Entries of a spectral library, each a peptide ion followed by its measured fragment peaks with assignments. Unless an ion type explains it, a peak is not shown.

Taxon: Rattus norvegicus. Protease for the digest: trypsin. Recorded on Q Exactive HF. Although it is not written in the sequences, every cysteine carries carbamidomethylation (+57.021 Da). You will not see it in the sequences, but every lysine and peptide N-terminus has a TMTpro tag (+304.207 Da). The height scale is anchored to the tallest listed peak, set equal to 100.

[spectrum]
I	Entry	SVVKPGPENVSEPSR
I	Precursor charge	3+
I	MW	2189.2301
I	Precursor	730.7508
# mz,Relative intensity,assignment
175.1189,7,y1
305.2146,7,intact tag
342.1772,7,y3-NH3
359.2038,21,y3
392.2464,8,b1
491.3150,9,b2
575.2780,5,y5
590.3833,13,b3
674.3467,3,y6
788.3897,10,y7
994.6906,5,a4
1014.4845,7,y9
1022.6858,38,b4
1071.5070,11,y10
1151.5344,5,y11-NH3
1168.5594,100,y11
1176.7587,8,b6
1402.8552,4,b8
1516.8989,9,b9
1600.8618,18,y12
1615.9656,6,b10
1699.9297,10,y13
1702.9978,4,b11
1798.9980,6,y14
1814.0278,4,b12-H2O
1832.0402,10,b12
Assignment confidence: near certain

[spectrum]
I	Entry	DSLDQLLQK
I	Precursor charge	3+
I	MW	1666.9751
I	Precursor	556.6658
# mz,Relative intensity,assignment
199.1805,3,int. LL-CO
214.1550,1,int. QL-CO
226.1633,2,y1++
227.1758,1,int. LL
229.1182,2,int. LD
242.1498,3,int. QL
244.0928,12,int. DQ
305.2144,7,intact tag
357.1767,1,int. LDQ
420.2414,11,b1
451.3199,53,y1
479.2789,1,a2
489.2627,5,b2-H2O
507.2733,35,b2
561.3694,7,y2-H2O
562.3513,34,y2-NH3
579.3785,56,y2
592.3625,10,a3
602.3467,5,b3-H2O
620.3574,51,b3
675.4347,1,y3-NH3
692.4624,29,y3
735.3842,79,b4
805.5463,3,y4
835.4478,13,a5
845.4317,2,b5-H2O
863.4424,100,b5
948.5324,4,a6
959.4985,1,b6-NH3
976.5269,20,b6
Assignment confidence: near certain

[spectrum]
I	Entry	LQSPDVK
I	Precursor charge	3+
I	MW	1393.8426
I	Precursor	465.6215
# mz,Relative intensity,assignment
157.0972,4,int. SP-CO
167.0816,2,int. SP-H2O
185.0921,14,int. SP
213.0871,44,int. PD
282.1086,2,int. SPD-H2O
300.1192,10,int. SPD
305.2146,20,intact tag
312.1557,3,int. PDV
390.3039,14,a1
418.2987,68,b1
451.3201,100,y1
518.3622,9,a2
546.3574,67,b2
550.3887,48,y2
605.3944,14,a3
615.3790,12,b3-H2O
616.3597,4,b3-NH3
633.3895,46,b3
647.4055,5,y3-H2O
665.4158,47,y3
744.4581,5,y4-H2O
762.4685,31,y4
827.4590,4,b5-H2O
828.4435,3,b5-NH3
845.4690,29,b5
849.4992,3,y5
Assignment confidence: near certain